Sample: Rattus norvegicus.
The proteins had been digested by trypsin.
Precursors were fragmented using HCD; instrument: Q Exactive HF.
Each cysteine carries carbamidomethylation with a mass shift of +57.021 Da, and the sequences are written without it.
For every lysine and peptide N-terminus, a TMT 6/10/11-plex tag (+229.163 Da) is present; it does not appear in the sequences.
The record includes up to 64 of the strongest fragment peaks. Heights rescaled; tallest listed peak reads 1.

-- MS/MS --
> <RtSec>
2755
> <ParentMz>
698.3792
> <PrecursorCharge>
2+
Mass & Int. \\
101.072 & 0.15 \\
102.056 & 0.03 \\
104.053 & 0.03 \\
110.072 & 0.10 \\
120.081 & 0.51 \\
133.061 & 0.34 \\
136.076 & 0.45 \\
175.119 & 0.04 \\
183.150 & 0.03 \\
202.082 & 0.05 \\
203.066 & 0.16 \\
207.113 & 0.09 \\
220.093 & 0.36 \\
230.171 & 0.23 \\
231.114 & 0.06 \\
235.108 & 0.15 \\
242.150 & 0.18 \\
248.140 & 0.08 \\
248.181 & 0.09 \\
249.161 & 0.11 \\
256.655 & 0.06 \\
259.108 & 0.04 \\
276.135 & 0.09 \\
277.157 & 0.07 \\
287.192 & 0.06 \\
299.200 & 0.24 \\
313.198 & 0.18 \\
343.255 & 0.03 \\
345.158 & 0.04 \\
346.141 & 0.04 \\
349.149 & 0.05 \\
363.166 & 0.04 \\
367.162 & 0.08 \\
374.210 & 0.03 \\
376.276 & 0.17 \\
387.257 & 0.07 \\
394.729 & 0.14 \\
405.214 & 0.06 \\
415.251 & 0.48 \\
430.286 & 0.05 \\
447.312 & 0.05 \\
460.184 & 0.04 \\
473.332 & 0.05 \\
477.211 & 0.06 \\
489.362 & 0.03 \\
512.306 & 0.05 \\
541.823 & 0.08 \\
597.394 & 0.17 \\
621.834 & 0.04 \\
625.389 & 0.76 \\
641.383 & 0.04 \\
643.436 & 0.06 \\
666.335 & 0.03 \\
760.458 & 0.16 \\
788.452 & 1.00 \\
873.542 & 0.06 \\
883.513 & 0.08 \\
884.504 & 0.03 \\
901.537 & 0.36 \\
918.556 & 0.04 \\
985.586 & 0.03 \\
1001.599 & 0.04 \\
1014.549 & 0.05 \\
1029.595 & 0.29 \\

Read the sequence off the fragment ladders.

For precursor m/z 698.3792 and charge 2+: neutral mass 1394.744 Da.

y series (read from the C-terminus; start 19.018, water plus a proton):
y1 133.061: +114.043 = N
y2 220.093: +87.032 = S
y3 367.162: +147.069 = F
Subtracting the last y ion from MH+: 1028.59 = an unread stretch

Series: b; read from: N-terminus; start: a proton (1.007):
b1 287.192: +286.185 = G with the terminal +229.16
b2 415.251: +128.059 = Q
b3 512.306: +97.055 = P
b4 625.389: +113.083 = L/I
b5 788.452: +163.063 = Y
b6 901.537: +113.085 = L/I
b7 1029.595: +128.058 = Q
MH+ - H2O - last b ion: 348.15 = an unread stretch

Sequence matched: GQPIYIQFSN (theoretical mass 1394.740 Da). Note that the steps do not separate L from I.

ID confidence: confident
Assignments:
788.452,b5+
625.389,b4+
120.081,imm F
415.251,b2+
136.076,imm Y
220.093,y2+
901.537,b6+
133.061,y1+
1029.595,b7+
230.171,tag ion
242.150,internal-IQ
597.394,a4+
203.066,y2-NH3+
760.458,a5+
235.108,internal-FS
101.072,imm Q
249.161,internal-IY-CO
207.113,internal-FS-CO
276.135,internal-QF
367.162,y3+
248.140,internal-QF-CO
277.157,internal-IY
387.257,a2+
873.542,a6+
477.211,y4-H2O+
287.192,b1+
405.214,internal-YIQ
512.306,b3+
202.082,y2-H2O+
349.149,y3-H2O+
1001.599,a7+
363.166,internal-QFS
345.158,internal-QFS-H2O
374.210,internal-PIY
884.504,b6-NH3+